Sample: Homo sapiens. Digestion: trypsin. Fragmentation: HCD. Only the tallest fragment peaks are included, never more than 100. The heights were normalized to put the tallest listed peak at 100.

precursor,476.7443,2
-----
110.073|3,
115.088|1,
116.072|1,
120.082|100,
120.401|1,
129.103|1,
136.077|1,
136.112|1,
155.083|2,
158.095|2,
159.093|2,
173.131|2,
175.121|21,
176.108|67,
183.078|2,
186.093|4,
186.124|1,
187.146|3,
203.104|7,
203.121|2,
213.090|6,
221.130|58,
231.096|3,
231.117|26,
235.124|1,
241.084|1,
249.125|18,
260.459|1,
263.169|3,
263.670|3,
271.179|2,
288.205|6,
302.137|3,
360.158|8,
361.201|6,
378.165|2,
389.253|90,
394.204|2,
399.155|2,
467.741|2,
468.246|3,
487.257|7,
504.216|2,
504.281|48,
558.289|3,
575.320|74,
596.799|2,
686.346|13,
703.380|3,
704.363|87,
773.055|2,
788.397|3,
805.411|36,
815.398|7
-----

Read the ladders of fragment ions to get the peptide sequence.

Precursor at m/z 476.7443 and 2+, hence neutral mass 951.474 Da.

From a start of water plus a proton (19.018), the y ions read from the C-terminal end:
y1 175.121: +156.103 = R
y2 288.205: +113.084 = L/I
y3 389.253: +101.048 = T
y4 504.281: +115.028 = perhaps D
y5 575.320: +71.039 = A
y6 704.363: +129.043 = E
y7 805.411: +101.048 = T
Remaining mass between the last y ion and MH+: 147.07 = F

b ions in order from the N-terminus, measured from a proton (1.007):
b2 249.125: +248.118 = a gap, perhaps F + T
b3 378.165: +129.040 = E

Result: FTEA{115.028}TLR, incomplete where a mass is shown. Leu and Ile weigh the same, so both are written L.

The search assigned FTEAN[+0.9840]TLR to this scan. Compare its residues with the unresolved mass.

115.028 = N[+0.9840] (calculated 115.027)
The peptide's calculated mass is 951.466 Da.

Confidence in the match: 0.99
Explained peaks: F immonium = 120.082, y1-NH3 = 158.095, y1 = 175.121, a2 = 221.130, b2-H2O = 231.117, b2 = 249.125, y2-NH3 = 271.179, y2 = 288.205, int TEA = 302.137, b3-H2O = 360.158, b3 = 378.165, y3 = 389.253, y7-H2O^2+ = 394.204, parent-H2O^2+ = 467.741, y4-NH3 = 487.257, y4 = 504.281, y5-NH3 = 558.289, y5 = 575.320, y6-H2O = 686.346, y6 = 704.363, y7 = 805.411